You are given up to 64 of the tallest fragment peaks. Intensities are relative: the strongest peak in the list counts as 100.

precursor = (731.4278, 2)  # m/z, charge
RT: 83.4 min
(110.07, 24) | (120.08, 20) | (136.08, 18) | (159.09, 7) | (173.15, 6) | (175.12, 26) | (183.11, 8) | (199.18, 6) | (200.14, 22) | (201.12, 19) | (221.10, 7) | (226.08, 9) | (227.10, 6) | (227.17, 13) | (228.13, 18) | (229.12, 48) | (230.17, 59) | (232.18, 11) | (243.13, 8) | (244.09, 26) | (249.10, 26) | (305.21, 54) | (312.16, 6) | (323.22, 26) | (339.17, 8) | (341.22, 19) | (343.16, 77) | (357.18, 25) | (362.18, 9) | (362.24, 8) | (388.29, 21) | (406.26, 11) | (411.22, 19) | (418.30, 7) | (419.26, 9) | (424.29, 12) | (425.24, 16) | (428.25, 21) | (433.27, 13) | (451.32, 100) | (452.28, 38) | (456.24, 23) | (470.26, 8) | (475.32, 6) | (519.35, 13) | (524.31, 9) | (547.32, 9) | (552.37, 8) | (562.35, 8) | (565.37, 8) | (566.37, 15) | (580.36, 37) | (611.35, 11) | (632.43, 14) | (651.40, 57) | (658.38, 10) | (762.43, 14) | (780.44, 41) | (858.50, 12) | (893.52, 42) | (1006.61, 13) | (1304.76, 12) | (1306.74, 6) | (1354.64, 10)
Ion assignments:
* 451.32 = y1 +K[TMTpro]
* 580.36 = y2 +E
* 651.40 = y3 +A
* 780.44 = y4 +E
* 893.52 = y5 +L
* 1006.61 = y6 +L
* 229.12 = b2 +VE
* 343.16 = b3 +N
* 456.24 = b4 +L
* 562.35 = y2-H2O
* 762.43 = y4-H2O
* 201.12 = a2
* 428.25 = a4
* 339.17 = ENL-H2O internal
* 341.22 = NLL internal
* 357.18 = ENL internal
* 470.26 = ENLL internal
* 305.21 = tag ion
Putative peptide: VENLLLEAEK[TMTpro] - high
Elemental formula: C59[13C]7H113N13[15N]2O21
Precursor mass error: -0.0 ppm
Share of listed intensity explained: 48%
Organism: Mus musculus
Observed mass: 1460.841 Da
Order taken from the database: V1-E2

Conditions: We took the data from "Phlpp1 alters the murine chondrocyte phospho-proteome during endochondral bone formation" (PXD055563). The sample was taken from Mus musculus. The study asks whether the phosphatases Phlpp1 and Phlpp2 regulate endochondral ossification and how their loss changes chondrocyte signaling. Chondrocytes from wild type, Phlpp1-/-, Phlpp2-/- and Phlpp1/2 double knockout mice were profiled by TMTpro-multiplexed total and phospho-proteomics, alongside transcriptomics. Experimental condition: material: chondrocytes; extract: total protein (unenriched); fraction: 04. The digesting enzyme was trypsin. Instrument for these spectra: Orbitrap Fusion Lumos.